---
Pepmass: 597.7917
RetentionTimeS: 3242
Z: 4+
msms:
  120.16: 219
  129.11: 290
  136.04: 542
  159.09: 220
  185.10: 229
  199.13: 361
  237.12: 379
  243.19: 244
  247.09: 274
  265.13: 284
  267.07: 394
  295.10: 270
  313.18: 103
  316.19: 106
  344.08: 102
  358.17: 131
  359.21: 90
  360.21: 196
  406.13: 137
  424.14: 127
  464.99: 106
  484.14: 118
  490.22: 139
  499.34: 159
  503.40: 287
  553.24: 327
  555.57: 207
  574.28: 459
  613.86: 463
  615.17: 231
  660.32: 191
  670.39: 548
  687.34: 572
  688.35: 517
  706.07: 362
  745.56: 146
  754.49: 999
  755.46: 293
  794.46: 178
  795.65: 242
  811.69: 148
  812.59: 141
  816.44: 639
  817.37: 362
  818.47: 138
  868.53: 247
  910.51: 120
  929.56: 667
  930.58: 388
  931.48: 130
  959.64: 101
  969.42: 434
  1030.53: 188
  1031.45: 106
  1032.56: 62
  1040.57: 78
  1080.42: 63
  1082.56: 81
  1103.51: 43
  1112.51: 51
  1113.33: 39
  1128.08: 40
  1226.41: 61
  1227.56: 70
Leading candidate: FFEEVNDPALNDSLHRVEEK
Posterior probability: 0.99
Modified residues: none
Chemical formula: C105H158N28O36
Theoretical neutral mass: 2387.1394 Da
Share of listed intensity explained: 36%
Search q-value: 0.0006
From protein: Very long-chain specific acyl-CoA dehydrogenase, mitochondrial (acadvl.L, A0A1L8H4A9)
Position in protein: 96-115
Stretches of unproven order: V5-D7, N11-D12, L14-H15, R16-K20
Annotation:
  120.16 imm F
  129.11 y1-H2O
  267.07 a2
  295.10 b2
  406.13 b3-H2O
  424.14 b3
  499.34 y8++
  503.40 y13+++
  553.24 b4
  613.86 y10++
  660.32 y5
  670.39 y11++
  687.34 b12-H2O++
  706.07 y12++
  745.56 y13-H2O++
  754.49 y13++
  910.51 y7
  1226.41 y10

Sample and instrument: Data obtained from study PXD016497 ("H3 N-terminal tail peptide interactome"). Sample source (organism): Xenopus laevis. Proteins were subjected to digestion with trypsin. Which instrument and fragmentation? Orbitrap Fusion and HCD. Expect fragment mass errors of up to 0.5 m/z.